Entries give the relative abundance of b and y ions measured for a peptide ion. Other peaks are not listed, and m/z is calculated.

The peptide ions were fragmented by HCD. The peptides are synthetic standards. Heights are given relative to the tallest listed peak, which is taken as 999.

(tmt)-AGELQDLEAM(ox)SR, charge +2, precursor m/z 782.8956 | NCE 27
301.207 250 b(1)
480.223 250 y(4)
487.271 500 b(3)
722.350 749 y(6)
843.441 999 b(6)
1085.568 250 b(8)

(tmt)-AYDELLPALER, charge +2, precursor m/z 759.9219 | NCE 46
175.119 709 y(1)
301.207 350 b(1)
304.162 80 y(2)
417.246 50 y(3)
464.271 130 b(2)
488.283 40 y(4)
579.298 779 b(3)
585.336 290 y(5)
698.420 70 y(6)
708.340 999 b(4)
811.504 110 y(7)
821.424 460 b(5)
934.508 150 b(6)
940.546 200 y(8)
1055.573 40 y(9)
1218.636 30 y(10)

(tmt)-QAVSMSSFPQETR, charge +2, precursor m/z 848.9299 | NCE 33
175.119 360 y(1)
276.167 739 y(2)
358.229 999 b(1)
405.209 50 y(3)
429.266 819 b(2)
528.334 619 b(3)
615.366 310 b(4)
630.321 310 y(5)
746.407 170 b(5)
777.389 90 y(6)
833.439 190 b(6)
864.421 110 y(7)
920.471 210 b(7)
951.453 140 y(8)
1067.539 260 b(8)
1082.494 90 y(9)
1169.526 380 y(10)
1268.594 180 y(11)
1292.651 30 b(10)
1339.631 260 y(12)
1421.693 50 b(11)
1522.741 40 b(12)

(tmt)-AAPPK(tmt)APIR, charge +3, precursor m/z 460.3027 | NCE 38
175.119 899 y(1)
288.203 30 y(2)
301.207 350 b(1)
372.244 619 b(2)
385.256 110 y(3)
455.805 120 y(6)^2+
456.293 120 y(4)
462.308 819 b(5)^2+
469.297 60 b(3)
497.826 999 b(6)^2+
504.332 829 y(7)^2+
539.850 380 y(8)^2+
546.352 90 b(7)^2+
602.895 250 b(8)^2+
813.551 20 y(5)
910.604 70 y(6)
1007.656 70 y(7)

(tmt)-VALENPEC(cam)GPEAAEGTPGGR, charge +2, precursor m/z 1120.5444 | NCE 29
175.119 110 y(1)
232.140 30 y(2)
329.239 559 b(1)
386.215 460 y(4)
400.276 569 b(2)
487.262 60 y(5)
513.360 440 b(3)
544.284 430 y(6)
642.402 849 b(4)
673.326 110 y(7)
742.825 80 y(15)^2+
744.363 140 y(8)
756.445 999 b(5)
815.401 270 y(9)
853.498 40 b(6)
982.541 250 b(7)
1041.496 170 y(11)
1098.517 879 y(12)
1199.593 140 b(9)
1258.548 310 y(13)
1296.646 80 b(10)
1387.591 80 y(14)
1425.688 150 b(11)
1484.643 999 y(15)
1496.725 100 b(12)
1567.762 80 b(13)
1598.686 420 y(16)
1696.805 130 b(14)
1727.729 230 y(17)
1840.813 180 y(18)
1854.874 110 b(16)
1911.850 300 y(19)

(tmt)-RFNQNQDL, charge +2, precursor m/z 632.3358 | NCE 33
132.102 20 y(1)
247.129 30 y(2)
375.187 10 y(3)
386.271 30 b(1)
388.224 30 b(4)^2+
445.246 90 b(5)^2+
509.275 170 b(6)^2+
533.340 10 b(2)
566.788 999 b(7)^2+
647.383 30 b(3)
775.441 20 b(4)
889.484 40 b(5)
1017.543 10 b(6)

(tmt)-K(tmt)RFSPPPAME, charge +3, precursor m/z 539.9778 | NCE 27
148.060 180 y(1)
279.101 180 y(2)
489.318 40 b(4)^2+
586.371 40 b(6)^2+
634.898 30 b(7)^2+
641.296 10 y(6)
670.416 999 b(8)^2+
735.936 260 b(9)^2+

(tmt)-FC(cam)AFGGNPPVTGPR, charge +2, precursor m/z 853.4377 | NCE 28
175.119 50 y(1)
272.172 40 y(2)
329.193 130 y(3)
377.239 619 b(1)
430.241 140 y(4)
537.269 390 b(2)
608.306 410 b(3)
626.362 90 y(6)
665.322 40 y(13)^2+
723.415 789 y(7)
755.375 380 b(4)
812.396 160 b(5)
837.458 130 y(8)
869.418 160 b(6)
894.479 170 y(9)
951.501 410 y(10)
983.461 999 b(7)
1080.513 60 b(8)
1098.569 300 y(11)
1169.606 260 y(12)
1276.635 130 b(10)
1329.637 410 y(13)
1377.682 80 b(11)
1434.704 30 b(12)

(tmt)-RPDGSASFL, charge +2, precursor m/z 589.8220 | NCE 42
132.102 441 y(1)
279.170 627 y(2)
328.190 186 b(4)^2+
371.706 581 b(5)^2+
386.271 581 b(1)
407.224 651 b(6)^2+
437.239 744 y(4)
450.740 999 b(7)^2+
483.324 46 b(2)
524.271 232 y(5)
598.351 720 b(3)
655.372 70 b(4)
742.405 186 b(5)
793.373 46 y(8)
813.442 279 b(6)
900.474 418 b(7)
1047.542 46 b(8)

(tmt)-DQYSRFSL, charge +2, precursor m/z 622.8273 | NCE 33
132.102 130 y(1)
219.134 420 y(2)
345.197 779 b(1)
366.202 60 y(3)
440.230 999 b(5)^2+
473.256 300 b(2)
513.764 170 b(6)^2+
522.303 50 y(4)
557.280 519 b(7)^2+
609.336 110 y(5)
636.319 400 b(3)
723.351 180 b(4)
772.399 120 y(6)
900.457 500 y(7)

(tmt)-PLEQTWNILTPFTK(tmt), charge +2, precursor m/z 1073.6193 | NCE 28
376.276 240 y(1)
440.307 110 b(2)
477.323 120 y(2)
569.350 270 b(3)
697.408 180 b(4)
721.445 999 y(4)
798.456 170 b(5)
822.492 350 y(5)
935.576 300 y(6)
984.535 120 b(6)
1048.660 80 y(7)
1098.578 150 b(7)
1162.703 100 y(8)
1211.662 150 b(8)
1324.746 130 b(9)
1348.783 60 y(9)
1425.794 200 b(10)
1449.830 40 y(10)

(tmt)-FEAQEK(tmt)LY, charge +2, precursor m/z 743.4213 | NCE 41
182.081 30 y(1)
377.239 500 b(1)
506.281 999 b(2)
577.318 509 b(3)
596.342 240 b(6)^2+
652.423 330 y(3)
652.884 30 b(7)^2+
705.377 529 b(4)
781.466 170 y(4)
834.419 500 b(5)
909.524 100 y(5)
980.561 150 y(6)
1109.604 90 y(7)